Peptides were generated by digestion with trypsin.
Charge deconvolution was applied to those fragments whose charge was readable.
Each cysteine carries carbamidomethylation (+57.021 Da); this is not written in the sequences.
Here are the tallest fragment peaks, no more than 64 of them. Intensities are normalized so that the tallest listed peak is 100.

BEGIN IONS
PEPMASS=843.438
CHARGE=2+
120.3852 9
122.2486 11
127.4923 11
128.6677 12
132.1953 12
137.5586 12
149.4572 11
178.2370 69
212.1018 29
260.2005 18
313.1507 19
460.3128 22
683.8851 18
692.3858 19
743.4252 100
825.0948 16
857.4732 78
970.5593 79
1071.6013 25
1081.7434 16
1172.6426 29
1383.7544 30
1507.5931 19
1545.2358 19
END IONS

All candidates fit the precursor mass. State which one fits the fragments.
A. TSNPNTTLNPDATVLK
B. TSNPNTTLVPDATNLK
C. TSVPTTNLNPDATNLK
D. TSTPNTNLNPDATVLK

Best fit: A

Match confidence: secure, 99%
Fragment annotation: 212.10 is NP internal | 260.20 is y2 | 313.15 is PNT internal | 460.31 is y4 | 692.39 is y13(2+) | 743.43 is y7 | 857.47 is y8 | 970.56 is y9 | 1071.60 is y10 | 1172.64 is y11 | 1383.75 is y13